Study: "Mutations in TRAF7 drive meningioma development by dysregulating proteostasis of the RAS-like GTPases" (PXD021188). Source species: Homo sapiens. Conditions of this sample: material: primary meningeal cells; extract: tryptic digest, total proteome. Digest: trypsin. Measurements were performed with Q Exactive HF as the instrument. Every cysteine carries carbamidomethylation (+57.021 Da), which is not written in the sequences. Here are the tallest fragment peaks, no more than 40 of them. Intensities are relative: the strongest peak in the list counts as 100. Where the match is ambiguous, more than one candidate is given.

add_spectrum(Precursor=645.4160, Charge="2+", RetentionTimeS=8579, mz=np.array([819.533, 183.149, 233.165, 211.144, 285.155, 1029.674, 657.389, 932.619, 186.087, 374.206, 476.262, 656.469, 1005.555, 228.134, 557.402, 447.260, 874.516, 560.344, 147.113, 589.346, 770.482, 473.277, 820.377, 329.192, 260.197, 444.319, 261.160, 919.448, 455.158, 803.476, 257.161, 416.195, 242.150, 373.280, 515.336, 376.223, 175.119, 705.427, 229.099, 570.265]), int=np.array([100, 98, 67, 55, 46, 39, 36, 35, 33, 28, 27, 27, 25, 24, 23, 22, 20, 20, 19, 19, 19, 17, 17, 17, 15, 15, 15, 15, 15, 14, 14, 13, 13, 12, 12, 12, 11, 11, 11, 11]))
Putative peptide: LFPLYVLALLK
Probability: 99%
Mods: none
Calculated monoisotopic mass: 1288.8159 Da
Mass error: +1.2 ppm
Matched intensity: 44%
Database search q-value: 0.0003
From protein: Protein transport protein Sec24B (SEC24B, O95487)
Position in protein: 1073-1083
Measured neutral mass: 1288.817 Da
Order not fixed by the main ion series: L1-F2
Peak labels: 147.113 y1; 260.197 y2; 373.280 y3; 444.319 y4; 557.402 y5; 656.469 y6; 819.533 y7; 932.619 y8; 1029.674 y9; 515.336 y9++; 261.160 b2; 233.165 a2; 374.206 int(PLY); 376.223 int(LYV); 447.260 int(YVLA); 473.277 int(PLYV)